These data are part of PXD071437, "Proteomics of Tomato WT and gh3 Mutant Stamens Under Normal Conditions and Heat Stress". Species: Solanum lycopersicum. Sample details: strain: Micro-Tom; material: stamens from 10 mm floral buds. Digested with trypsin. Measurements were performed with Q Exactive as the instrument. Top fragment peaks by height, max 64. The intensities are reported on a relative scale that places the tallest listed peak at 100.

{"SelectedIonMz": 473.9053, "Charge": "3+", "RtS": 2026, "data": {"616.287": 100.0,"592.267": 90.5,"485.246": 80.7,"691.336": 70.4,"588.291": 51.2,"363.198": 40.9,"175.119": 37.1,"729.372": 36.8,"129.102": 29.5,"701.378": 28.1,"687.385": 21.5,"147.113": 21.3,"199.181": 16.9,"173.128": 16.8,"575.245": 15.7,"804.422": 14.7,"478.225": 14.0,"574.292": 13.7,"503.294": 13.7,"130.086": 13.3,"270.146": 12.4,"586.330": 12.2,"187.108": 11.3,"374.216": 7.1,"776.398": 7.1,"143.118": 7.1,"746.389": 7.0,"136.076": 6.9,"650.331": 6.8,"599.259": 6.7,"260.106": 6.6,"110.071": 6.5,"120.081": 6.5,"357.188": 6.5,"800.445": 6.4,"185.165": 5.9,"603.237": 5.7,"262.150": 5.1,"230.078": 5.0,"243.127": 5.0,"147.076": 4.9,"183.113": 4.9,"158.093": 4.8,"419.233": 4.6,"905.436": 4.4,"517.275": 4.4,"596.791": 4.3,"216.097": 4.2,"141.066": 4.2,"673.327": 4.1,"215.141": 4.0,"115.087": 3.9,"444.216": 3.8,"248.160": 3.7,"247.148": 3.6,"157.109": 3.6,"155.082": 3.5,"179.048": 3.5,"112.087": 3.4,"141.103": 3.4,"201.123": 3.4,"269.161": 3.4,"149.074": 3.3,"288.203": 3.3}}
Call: RAEQMLVNDTSR
Est. probability: 99%
Not ruled out: nothing close
PTMs: none
Chemical formula: C56H98N20O21S
Precursor mass error: +0.3 ppm
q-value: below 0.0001
Protein: Aspartate aminotransferase (LOC101244012, A0A3Q7I4P2)
Protein positions: 55-66
Observed mass: 1418.694 Da
Fragment annotation: Imm-R-NH3 at 112.087, y1-H2O+ at 157.109, y1-NH3+ at 158.093, y1+ at 175.119, int ND at 230.078, b4++ at 243.127, int QM at 260.106, y2+ at 262.150, b3+ at 357.188, y3+ at 363.198, y4+ at 478.225, b4+ at 485.246, y5-NH3+ at 575.245, a5+ at 588.291, y5+ at 592.267, y10++ at 596.791, b5-NH3+ at 599.259, b5+ at 616.287, y6-H2O+ at 673.327, y6+ at 691.336, a6+ at 701.378, b6+ at 729.372, y7+ at 804.422